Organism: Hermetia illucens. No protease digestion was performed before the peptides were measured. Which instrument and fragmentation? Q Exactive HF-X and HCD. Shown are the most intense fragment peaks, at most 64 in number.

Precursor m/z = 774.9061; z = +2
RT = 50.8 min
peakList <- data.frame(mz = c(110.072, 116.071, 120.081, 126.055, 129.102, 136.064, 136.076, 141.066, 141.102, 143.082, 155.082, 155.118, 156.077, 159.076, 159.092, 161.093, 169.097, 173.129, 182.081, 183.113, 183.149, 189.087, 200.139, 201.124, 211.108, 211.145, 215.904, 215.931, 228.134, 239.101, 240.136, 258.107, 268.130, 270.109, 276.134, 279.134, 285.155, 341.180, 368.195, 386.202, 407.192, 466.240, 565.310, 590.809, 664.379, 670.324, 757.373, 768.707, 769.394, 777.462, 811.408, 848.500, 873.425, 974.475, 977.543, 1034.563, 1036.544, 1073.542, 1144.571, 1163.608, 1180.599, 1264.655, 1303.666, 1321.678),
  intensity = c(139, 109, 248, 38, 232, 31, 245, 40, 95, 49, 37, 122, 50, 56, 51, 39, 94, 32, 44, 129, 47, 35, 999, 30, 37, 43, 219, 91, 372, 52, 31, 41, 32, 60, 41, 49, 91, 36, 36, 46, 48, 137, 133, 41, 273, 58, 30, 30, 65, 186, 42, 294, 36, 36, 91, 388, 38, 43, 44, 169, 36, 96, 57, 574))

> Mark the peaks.
| m/z | ion |
|---|---|
| 182.08 | y1+ |
| 466.24 | y4+ |
| 565.31 | y5+ |
| 664.38 | y6+ |
| 777.46 | y7+ |
| 848.50 | y8+ |
| 977.54 | y9+ |
| 1034.56 | y10+ |
| 1163.61 | y11+ |
| 1264.66 | y12+ |
| 1321.68 | y13+ |
| 228.13 | b2+ |
| 285.16 | b3+ |
| 386.20 | b4+ |
| 1303.67 | y13-H2O+ |
| 211.11 | b2-NH3+ |
| 268.13 | b3-NH3+ |
| 368.20 | b4-H2O+ |
| 200.14 | a2+ |
| 141.07 | int GT-H2O |
| 159.08 | int GT |
| 258.11 | int GEA |
| 136.08 | imm(Y) |

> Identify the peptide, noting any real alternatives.
* NIGTEGEAIVVRGAY - confident

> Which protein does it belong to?
Uncharacterized protein (HERILL_LOCUS6160, A0A7R8UMF6), residues 60 to 74.

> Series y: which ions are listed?
y1, y4, y5, y6, y7, y8, y9, y10, y11, y12 and y13.

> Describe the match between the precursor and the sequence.
With a calculated m/z of 774.9045, the error comes to +2.1 ppm.

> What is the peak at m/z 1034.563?
Ion: y10+. m/z: 1034.563. Corresponds to the last 10 residues (GEAIVVRGAY), charge 1+.